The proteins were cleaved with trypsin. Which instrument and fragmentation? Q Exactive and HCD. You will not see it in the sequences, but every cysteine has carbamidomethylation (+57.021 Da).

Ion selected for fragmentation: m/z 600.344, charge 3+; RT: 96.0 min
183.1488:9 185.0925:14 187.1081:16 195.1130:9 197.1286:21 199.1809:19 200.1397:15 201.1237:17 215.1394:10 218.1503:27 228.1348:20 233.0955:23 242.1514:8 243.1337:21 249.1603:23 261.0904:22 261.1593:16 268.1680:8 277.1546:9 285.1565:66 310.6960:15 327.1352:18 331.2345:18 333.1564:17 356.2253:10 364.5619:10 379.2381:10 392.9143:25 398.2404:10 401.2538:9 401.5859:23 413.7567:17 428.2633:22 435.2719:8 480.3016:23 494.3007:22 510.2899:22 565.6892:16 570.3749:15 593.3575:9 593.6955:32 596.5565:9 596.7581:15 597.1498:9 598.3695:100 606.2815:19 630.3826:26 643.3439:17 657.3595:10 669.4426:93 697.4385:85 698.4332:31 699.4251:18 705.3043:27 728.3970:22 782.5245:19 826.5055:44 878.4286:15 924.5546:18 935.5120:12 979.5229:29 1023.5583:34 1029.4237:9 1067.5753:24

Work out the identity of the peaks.
m/z 218.1503: y2+
m/z 331.2345: y3+
m/z 494.3007: y4+
m/z 657.3595: y5+
m/z 728.3970: y6+
m/z 428.2633: b4+
m/z 598.3695: b6+
m/z 697.4385: b7+
m/z 924.5546: b9+
m/z 200.1397: y2-H2O+
m/z 201.1237: y2-NH3+
m/z 570.3749: a6+
m/z 669.4426: a7+
m/z 228.1348: internal GIG
m/z 333.1564: internal NFA

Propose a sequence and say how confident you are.
1. RTLGIGVINFAYYLAK (near certain)

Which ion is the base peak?
m/z 598.3695 corresponds to b6+, i.e. the first 6 residues (RTLGIG), charge 1+.